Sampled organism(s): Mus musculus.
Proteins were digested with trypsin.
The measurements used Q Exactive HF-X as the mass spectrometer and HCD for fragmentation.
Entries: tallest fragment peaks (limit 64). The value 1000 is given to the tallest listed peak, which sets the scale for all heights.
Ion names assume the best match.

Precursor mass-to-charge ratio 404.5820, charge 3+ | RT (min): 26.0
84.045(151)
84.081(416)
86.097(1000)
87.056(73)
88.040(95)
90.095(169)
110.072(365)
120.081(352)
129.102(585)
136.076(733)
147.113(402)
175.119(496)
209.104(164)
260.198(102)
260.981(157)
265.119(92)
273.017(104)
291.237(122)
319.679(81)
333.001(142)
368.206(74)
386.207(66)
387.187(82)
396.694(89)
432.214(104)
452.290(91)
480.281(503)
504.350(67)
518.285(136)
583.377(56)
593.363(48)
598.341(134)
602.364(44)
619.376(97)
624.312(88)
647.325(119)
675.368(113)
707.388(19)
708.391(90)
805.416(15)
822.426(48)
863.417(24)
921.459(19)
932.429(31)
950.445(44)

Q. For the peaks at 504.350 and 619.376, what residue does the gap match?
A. Between the peaks lies a gap of 115.026, matching aspartate (D), for which the residue mass is 115.027.

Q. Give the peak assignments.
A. 291.237: y2 +K[Label:13C(6)15N(2)]K[Label:13C(6)15N(2)], 504.350: y4 +NV, 619.376: y5 +D, 480.281: b4, 593.363: b5 +I, 708.391: b6 +D, 822.426: b7 +N, 805.416: b7-17, 452.290: a4, 84.045: imm. E-18, 86.097: imm. L/I, 87.056: imm. N, 88.040: imm. D

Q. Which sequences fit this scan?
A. {"LR[Label:13C(6)15N(4)]AEIDNVK[Label:13C(6)15N(2)]K[Label:13C(6)15N(2)]": "98%"}